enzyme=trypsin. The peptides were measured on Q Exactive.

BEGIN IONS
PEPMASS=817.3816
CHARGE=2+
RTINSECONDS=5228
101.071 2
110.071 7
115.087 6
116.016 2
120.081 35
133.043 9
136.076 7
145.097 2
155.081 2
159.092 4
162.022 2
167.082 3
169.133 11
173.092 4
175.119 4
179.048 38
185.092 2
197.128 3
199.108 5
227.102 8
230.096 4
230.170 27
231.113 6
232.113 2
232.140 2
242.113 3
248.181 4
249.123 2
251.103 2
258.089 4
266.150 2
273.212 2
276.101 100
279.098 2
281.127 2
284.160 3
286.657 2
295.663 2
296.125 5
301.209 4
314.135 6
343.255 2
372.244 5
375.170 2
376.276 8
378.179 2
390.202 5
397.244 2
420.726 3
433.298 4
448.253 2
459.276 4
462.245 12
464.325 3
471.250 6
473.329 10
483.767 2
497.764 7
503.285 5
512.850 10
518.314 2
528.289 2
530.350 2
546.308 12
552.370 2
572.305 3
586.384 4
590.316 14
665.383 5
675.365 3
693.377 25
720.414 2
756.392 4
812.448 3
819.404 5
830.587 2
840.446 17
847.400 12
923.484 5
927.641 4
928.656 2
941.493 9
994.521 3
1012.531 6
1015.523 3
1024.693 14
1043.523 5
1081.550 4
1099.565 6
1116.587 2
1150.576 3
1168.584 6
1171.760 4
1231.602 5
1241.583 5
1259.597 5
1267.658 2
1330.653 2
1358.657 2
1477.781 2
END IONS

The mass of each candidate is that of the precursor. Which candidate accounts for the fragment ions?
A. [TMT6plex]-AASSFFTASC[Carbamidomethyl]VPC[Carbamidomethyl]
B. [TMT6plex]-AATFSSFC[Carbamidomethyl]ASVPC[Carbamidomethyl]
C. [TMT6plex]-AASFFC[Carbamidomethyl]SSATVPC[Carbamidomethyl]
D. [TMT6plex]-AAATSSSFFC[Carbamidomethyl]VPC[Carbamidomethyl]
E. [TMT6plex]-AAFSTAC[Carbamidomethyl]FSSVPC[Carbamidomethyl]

A - [TMT6plex]-AASSFFTASC[Carbamidomethyl]VPC[Carbamidomethyl]. For the b and y ions, the match counts are 14 for A, 8 for B, 8 for C, 8 for D and 7 for E.

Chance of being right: 0.99
Interpreted peaks: {"276.101": "y2", "179.048": "y1", "120.081": "imm. F", "230.170": "whole tag", "693.377": "b5", "840.446": "b6", "546.308": "b4", "169.133": "internal VP-28", "133.043": "imm. C(cam)", "941.493": "b7", "231.113": "internal FT-18", "1012.531": "b8", "1099.565": "b9", "1259.597": "b10", "1241.583": "b10-18", "372.244": "b2", "923.484": "b7-18", "665.383": "a5", "1231.602": "a10", "459.276": "b3", "173.092": "internal TA", "1081.550": "b9-18", "301.209": "b1", "258.089": "y2-18", "675.365": "b5-18", "812.448": "a6", "197.128": "internal VP", "994.521": "b8-18", "1358.657": "b11", "155.081": "internal TA-18", "145.097": "internal TA-28", "249.123": "internal FT", "375.170": "y3", "273.212": "a1", "518.314": "a4"}